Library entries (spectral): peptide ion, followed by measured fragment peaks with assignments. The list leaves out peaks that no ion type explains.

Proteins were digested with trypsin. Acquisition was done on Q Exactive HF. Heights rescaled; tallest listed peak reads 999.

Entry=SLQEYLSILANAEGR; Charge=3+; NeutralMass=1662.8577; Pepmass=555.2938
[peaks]
930.494; 86 [y9]
730.385; 484 [y7]
617.302; 999 [y6]
603.282; 86 [b5-H2O]
600.275; 73 [y6-NH3]
546.263; 696 [y5]
529.237; 190 [y5-NH3]
458.224; 73 [b4]
440.219; 51 [b4-H2O]
432.220; 285 [y4]
421.172; 162 [internal-QEY]
361.184; 76 [y3]
344.154; 40 [y3-NH3]
258.109; 242 [internal-QE]
242.150; 58 [internal-LQ]
232.140; 421 [y2]
230.114; 45 [internal-QE-CO]
201.124; 161 [b2]
186.088; 130 [internal-AN]
175.119; 139 [y1]
173.129; 569 [a2]
158.093; 127 [y1-NH3]
136.075; 315 [imm. Y]
101.072; 57 [imm. Q]
Posterior probability: 99%

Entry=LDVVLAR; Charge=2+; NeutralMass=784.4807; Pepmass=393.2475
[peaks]
557.377; 999 [y5]
540.352; 15 [y5-NH3]
458.309; 484 [y4]
441.280; 36 [y4-NH3]
359.240; 251 [y3]
342.214; 128 [y3-NH3]
328.187; 58 [b3]
310.176; 51 [b3-H2O]
229.118; 446 [b2]
201.124; 659 [a2]
199.144; 101 [internal-VV]
185.129; 87 [internal-LA]
175.119; 383 [y1]
171.149; 150 [internal-VV-CO]
158.092; 92 [y1-NH3]
157.133; 100 [internal-LA-CO]
112.088; 13 [imm. R-NH3]
Posterior probability: 85%

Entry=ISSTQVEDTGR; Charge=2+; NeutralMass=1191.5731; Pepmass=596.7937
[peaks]
1079.489; 353 [y10]
992.471; 475 [y9]
804.377; 186 [y7]
787.361; 196 [y7-NH3]
786.374; 95 [y7-H2O]
676.326; 999 [y6]
577.260; 504 [y5]
448.217; 175 [y4]
333.188; 995 [y3]
270.146; 86 [b3-H2O]
201.124; 142 [b2]
183.113; 91 [b2-H2O]
175.120; 279 [y1]
173.129; 263 [a2]
101.071; 78 [imm. Q]
Posterior probability: 99%

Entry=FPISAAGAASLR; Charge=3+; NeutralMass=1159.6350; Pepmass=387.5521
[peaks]
574.331; 219 [y6]
446.272; 999 [y4]
375.235; 742 [y3]
340.200; 139 [b3-H2O]
288.202; 191 [y2]
245.128; 144 [b2]
217.134; 130 [a2]
175.119; 608 [y1]
158.093; 231 [y1-NH3]
120.081; 463 [imm. F]
Posterior probability: 99%